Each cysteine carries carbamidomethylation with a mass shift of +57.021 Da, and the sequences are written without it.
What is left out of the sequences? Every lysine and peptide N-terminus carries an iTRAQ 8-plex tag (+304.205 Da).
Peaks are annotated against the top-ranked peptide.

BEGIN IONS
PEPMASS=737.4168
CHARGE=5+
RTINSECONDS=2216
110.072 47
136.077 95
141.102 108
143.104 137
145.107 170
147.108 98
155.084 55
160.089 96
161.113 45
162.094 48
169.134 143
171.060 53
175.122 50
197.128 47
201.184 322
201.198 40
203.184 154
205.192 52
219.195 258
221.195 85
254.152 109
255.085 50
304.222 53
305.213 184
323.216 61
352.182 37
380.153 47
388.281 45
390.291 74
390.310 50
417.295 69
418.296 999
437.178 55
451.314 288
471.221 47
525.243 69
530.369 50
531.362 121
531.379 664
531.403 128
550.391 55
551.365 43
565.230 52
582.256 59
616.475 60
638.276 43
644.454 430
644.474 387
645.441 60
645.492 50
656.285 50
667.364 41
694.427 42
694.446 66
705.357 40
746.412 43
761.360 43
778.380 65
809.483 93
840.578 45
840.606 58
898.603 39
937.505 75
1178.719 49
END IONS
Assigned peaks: y1 +K = 451.314, y2 +V = 550.391, y4 +GS = 694.446, y5 +D = 809.483, b1 +L = 418.296, b2 +I = 531.379, b3 +L = 644.474, b5 +PV = 840.578, a3 = 616.475, internal PVG = 254.152, internal PAGGNQ = 525.243, imm. Y = 136.077, cleaved tag = 305.213
Possible identities:
1) LILPVGPAGGNQMLEQYDKLQDGSVK, 90%
Modifications: only the fixed ones
Molecular formula: C143[13C]21H272N41[15N]3O48S
Matched intensity: 43%
From protein: Protein-L-isoaspartate(D-aspartate) O-methyltransferase (Pcmt1, P23506)
Location: 179-204

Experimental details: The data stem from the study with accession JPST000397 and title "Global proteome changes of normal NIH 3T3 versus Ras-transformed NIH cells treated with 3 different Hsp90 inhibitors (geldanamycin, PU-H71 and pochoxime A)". The origin of the sample is Mus musculus. Cell pellets after 24 h inhibitor or DMSO treatment; tryptic digestion, iTRAQ 8-plex labelling, peptide fractionation, LC-MS/MS on TripleTOF 5600, quantification with ProteinPilot. Sample conditions: material: cultured fibroblast cells; time: 24 h treatment; medium: DMEM with 10% fetal bovine serum; mixed in run: normal NIH-3T3 and Ras-transformed NIH-3T3 cells treated with vehicle (DMSO), geldanamycin, PU-H71 or pochoxime A. The digestion used trypsin. Measurements were performed with TripleTOF 5600 as the instrument.